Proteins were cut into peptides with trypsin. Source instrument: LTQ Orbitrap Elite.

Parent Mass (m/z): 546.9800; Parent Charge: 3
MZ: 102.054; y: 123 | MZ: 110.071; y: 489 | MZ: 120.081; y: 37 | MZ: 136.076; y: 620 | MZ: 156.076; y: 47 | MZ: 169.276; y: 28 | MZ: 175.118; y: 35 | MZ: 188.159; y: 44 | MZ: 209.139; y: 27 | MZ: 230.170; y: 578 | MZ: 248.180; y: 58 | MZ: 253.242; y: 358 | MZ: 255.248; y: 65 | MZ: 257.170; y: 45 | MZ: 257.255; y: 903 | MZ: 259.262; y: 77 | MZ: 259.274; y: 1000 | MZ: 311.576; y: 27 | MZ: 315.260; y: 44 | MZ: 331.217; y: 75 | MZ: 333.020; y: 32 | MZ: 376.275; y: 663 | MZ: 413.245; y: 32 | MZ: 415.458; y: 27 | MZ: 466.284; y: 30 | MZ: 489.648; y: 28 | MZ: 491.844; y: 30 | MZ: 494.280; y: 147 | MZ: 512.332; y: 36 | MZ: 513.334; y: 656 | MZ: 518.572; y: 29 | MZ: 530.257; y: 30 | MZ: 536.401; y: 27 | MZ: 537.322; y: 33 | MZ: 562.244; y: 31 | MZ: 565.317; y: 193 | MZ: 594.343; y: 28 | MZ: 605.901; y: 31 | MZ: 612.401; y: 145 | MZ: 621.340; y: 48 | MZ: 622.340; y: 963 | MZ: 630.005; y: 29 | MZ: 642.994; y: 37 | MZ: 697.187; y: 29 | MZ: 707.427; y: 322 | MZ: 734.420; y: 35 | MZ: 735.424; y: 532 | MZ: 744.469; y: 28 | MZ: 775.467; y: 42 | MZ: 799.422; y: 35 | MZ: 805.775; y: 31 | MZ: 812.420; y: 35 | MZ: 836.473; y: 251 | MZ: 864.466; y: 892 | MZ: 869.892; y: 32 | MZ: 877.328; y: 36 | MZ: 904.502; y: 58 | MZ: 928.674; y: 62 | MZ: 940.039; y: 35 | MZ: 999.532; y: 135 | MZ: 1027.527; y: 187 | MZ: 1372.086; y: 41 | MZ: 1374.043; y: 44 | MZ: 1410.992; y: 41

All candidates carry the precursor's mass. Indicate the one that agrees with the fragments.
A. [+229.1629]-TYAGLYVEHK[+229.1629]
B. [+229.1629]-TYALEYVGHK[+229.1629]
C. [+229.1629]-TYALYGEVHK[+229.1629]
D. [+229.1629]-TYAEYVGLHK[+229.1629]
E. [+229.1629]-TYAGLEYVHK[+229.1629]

E, [+229.1629]-TYAGLEYVHK[+229.1629]. Ion types: b and y; matched: 9 for A, 6 for B, 8 for C, 6 for D and 13 for E.

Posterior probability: 99%
Ions assigned: {"imm. E": 102.05, "imm. H": 110.07, "imm. Y": 136.08, "whole tag": 230.17, "y2 2+": 257.17, "b1": 331.22, "y1": 376.28, "a2": 466.28, "b2": 494.28, "y2": 513.33, "a3": 537.32, "b3": 565.32, "a4": 594.34, "y3": 612.40, "b4": 622.34, "a5": 707.43, "b5": 735.42, "y4": 775.47, "a6": 836.47, "b6": 864.47, "y5": 904.50, "a7": 999.53, "b7": 1027.53}